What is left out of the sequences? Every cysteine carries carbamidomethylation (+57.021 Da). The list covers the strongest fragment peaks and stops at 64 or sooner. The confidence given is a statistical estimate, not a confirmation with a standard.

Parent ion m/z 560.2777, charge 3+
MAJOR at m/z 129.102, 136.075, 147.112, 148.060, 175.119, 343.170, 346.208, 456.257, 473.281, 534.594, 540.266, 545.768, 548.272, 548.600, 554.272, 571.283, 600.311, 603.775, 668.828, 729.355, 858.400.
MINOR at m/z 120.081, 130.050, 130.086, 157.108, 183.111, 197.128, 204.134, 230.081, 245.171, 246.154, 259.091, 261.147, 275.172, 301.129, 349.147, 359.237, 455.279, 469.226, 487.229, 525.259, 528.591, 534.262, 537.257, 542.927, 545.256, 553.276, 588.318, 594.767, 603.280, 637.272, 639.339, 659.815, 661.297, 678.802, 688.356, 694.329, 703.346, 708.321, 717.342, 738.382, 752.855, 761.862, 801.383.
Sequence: RADLDAQLVADNIAR, carrying a calcium ion in place of two protons (+37.947 Da) at an undetermined site
Estimated probability: 0.90
Neutral mass: 1677.811 Da
Annotated peaks:
* 157.108 = y1-H2O+
* 175.119 = y1+
* 246.154 = y2+
* 343.170 = b3+
* 349.147 = y6++
* 359.237 = y3+
* 456.257 = b4+
* 473.281 = y4+
* 545.768 = y10-H2O++
* 553.276 = b5-H2O+
* 554.272 = precursor-H2O+++
* 571.283 = b5+
* 594.767 = b11-H2O++
* 603.280 = y11-H2O++
* 603.775 = b11++
* 659.815 = y12-H2O++
* 668.828 = y12++
* 708.321 = b13-H2O++
* 717.342 = b13++
* 752.855 = b14++
* 761.862 = y14++

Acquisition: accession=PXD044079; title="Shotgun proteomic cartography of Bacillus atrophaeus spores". The sample was prepared from Bacillus atrophaeus ATCC 9372. Sample details: strain: ATCC 9372; material: spores; extract: SDS-PAGE single band, trypsin digest. Proteins were proteolysed with trypsin. The mass spectrometer used for acquisition was Q Exactive HF.